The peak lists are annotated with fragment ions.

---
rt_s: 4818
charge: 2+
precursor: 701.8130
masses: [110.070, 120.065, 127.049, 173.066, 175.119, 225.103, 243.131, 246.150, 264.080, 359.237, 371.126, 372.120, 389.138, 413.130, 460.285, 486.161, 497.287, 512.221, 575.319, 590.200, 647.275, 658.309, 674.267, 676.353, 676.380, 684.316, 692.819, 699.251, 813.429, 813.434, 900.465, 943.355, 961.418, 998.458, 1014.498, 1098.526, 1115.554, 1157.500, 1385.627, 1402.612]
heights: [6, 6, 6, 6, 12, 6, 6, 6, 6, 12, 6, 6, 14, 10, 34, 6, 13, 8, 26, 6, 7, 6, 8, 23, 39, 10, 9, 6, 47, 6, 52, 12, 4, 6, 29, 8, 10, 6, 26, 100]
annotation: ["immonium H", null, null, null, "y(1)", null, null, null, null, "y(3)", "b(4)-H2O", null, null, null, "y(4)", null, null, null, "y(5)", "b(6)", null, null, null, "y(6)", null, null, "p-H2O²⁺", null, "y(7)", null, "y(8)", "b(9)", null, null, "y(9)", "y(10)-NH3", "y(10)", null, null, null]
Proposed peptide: GDDTNSHTDTLAR, 99%
Precursor mass error: -0.4 ppm; Share of listed intensity explained: 47%; Precursor neutral mass: 1401.611 Da; Order taken from the database: G1-D3, L11-A12

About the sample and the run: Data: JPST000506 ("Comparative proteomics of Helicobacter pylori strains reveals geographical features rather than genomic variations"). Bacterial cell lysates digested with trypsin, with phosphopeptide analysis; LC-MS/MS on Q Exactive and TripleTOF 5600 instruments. The sample: organism: Helicobacter pylori. Digestion: trypsin.